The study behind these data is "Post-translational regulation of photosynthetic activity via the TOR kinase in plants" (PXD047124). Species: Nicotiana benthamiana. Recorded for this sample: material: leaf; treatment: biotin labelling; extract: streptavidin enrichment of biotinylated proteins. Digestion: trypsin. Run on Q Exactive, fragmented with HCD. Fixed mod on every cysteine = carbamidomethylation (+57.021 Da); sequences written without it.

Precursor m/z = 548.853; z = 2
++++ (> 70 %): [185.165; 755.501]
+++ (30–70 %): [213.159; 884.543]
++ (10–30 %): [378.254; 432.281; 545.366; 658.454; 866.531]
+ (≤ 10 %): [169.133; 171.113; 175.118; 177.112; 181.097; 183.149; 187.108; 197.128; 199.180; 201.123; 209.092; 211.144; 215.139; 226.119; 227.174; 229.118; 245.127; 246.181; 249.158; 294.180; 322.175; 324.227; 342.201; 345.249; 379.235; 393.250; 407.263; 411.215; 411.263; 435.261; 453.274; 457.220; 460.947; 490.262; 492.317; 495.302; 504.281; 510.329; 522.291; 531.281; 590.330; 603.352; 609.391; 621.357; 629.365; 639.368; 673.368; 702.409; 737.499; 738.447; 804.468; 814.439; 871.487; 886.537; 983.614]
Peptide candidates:
#1 LVEPLLSVVK: 0.99
Chemical formula: C52H93N11O14
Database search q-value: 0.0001
Observed mass: 1095.691 Da
Fragment assignments: 185.165 a2+; 755.501 y7+; 213.159 b2+; 884.543 y8+; 432.281 y4+; 545.366 y5+; 866.531 y8-H2O+; 378.254 y7++; 658.454 y6+; 983.614 y9+; 211.144 int. PL; 183.149 int. PL-CO; 201.123 int. LS; 246.181 y2+; 324.227 int. PLL; 510.329 int. PLLSV; 199.180 int. LL-CO; 342.201 b3+; 229.118 int. VE; 609.391 int. PLLSVV; 411.263 int. PLLS; 345.249 y3+; 187.108 int. SV; 227.174 int. LL; 453.274 int. EPLL